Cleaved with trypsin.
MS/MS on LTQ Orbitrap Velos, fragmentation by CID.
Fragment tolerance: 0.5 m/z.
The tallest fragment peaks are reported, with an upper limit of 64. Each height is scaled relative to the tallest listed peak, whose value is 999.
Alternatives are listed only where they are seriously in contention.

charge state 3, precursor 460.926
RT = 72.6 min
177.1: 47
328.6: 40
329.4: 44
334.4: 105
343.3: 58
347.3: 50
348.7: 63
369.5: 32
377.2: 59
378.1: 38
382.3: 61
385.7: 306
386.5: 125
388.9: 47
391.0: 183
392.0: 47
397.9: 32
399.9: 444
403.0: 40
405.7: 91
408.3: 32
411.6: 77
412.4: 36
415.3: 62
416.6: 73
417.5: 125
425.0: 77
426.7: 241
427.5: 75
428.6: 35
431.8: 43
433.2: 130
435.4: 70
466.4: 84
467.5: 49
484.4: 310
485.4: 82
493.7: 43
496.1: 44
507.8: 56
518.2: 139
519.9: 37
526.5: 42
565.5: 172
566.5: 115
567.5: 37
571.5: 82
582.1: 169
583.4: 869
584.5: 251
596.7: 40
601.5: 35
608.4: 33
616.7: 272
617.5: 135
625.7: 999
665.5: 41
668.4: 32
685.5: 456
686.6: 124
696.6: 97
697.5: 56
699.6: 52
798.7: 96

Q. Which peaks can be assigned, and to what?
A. 347.3 [y_3+], 583.4 [y_5+], 696.6 [y_6+], 405.7 [y_7++], 571.5 [b_5+], 685.5 [b_6+], 343.3 [b_6++], 798.7 [b_7+], 399.9 [b_7++], 518.2 [b_9++], 582.1 [b_10++], 625.7 [b_11++], 417.5 [b_11+++], 565.5 [y_5-H2O+], 334.4 [b_6-H2O++], 391.0 [b_7-H2O++], 616.7 [b_11-H2O++], 466.4 [b_4-H2O+ or y_4-H2O+], 484.4 [y_4+ or b_4+], 584.5 [y_5+ 13C], 686.6 [b_6+ 13C], 697.5 [y_6+ 13C]

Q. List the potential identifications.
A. DRIVSNLVHQSL (confident)